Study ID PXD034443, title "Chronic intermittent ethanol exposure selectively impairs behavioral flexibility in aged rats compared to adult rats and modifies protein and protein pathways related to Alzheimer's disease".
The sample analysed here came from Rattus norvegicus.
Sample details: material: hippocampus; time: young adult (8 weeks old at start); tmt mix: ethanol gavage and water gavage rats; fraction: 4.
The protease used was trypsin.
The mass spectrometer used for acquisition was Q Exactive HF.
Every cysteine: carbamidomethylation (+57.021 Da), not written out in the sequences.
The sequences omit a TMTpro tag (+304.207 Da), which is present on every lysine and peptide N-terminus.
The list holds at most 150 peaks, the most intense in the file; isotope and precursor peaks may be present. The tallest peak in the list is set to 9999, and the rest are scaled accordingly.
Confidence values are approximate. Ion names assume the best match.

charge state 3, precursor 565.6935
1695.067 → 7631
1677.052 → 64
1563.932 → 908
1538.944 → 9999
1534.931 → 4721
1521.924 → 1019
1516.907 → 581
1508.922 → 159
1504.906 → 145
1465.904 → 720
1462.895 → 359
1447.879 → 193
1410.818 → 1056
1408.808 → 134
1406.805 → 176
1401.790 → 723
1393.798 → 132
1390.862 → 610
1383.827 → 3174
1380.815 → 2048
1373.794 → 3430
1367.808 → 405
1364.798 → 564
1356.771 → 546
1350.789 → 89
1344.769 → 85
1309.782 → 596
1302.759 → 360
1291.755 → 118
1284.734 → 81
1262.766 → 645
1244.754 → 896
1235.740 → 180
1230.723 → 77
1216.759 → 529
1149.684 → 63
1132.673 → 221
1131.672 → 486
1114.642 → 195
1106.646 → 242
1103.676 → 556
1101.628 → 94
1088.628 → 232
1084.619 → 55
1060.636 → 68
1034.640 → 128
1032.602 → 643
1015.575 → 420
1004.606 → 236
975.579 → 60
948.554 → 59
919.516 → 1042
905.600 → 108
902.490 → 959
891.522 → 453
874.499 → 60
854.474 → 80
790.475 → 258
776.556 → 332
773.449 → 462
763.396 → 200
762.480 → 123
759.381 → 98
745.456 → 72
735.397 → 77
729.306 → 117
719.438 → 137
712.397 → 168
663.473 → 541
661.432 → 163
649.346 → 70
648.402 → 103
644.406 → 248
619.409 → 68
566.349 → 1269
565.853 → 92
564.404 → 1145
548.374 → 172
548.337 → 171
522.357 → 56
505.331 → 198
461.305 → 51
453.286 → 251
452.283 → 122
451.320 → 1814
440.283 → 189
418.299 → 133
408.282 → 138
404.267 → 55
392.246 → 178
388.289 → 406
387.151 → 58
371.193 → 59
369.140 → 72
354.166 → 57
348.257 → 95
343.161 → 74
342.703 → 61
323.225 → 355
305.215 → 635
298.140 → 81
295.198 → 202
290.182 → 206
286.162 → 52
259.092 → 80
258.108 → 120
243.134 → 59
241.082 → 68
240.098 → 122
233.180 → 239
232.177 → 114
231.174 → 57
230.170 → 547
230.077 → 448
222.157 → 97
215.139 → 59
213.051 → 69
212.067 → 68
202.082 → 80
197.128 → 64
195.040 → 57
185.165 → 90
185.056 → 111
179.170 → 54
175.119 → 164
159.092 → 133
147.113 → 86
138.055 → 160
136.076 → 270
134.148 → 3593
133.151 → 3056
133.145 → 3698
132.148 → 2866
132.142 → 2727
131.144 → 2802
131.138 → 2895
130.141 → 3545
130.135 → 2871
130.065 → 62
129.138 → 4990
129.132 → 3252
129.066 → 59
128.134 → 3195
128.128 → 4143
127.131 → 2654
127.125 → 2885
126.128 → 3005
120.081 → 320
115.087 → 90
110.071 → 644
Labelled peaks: {"126.128": "tag reporter", "127.125": "tag reporter", "127.131": "tag reporter", "128.128": "tag reporter", "128.134": "tag reporter", "129.132": "tag reporter", "129.138": "tag reporter", "130.135": "tag reporter", "130.141": "tag reporter", "131.138": "tag reporter", "131.144": "tag reporter", "132.142": "tag reporter", "132.148": "tag reporter", "133.145": "tag reporter", "133.151": "tag reporter", "134.148": "tag reporter", "305.215": "cleaved tag", "392.246": "b1", "451.320": "y1", "505.331": "b2", "644.406": "b3-NH3", "661.432": "b3", "663.473": "y3", "762.480": "a4", "773.449": "b4-NH3", "776.556": "y4", "790.475": "b4", "891.522": "a5", "902.490": "b5-NH3", "905.600": "y5", "919.516": "b5", "1004.606": "a6", "1015.575": "b6-NH3", "1032.602": "b6", "1034.640": "y6", "1103.676": "a7", "1114.642": "b7-NH3", "1131.672": "b7", "1132.673": "b7 13C", "1216.759": "a8", "1244.754": "b8", "1695.067": "precursor"}
Sequence: SIREEIVLK
Reliability: very high
Runners-up: nothing close
Formula: C64[13C]14H137N15[15N]4O21; Error: -0.0 ppm; Matched intensity: 61%; Protein: AP-2 complex subunit alpha-2 (Ap2a2, P18484); Precursor neutral mass: 1694.059 Da; Order not fixed by the main ion series: none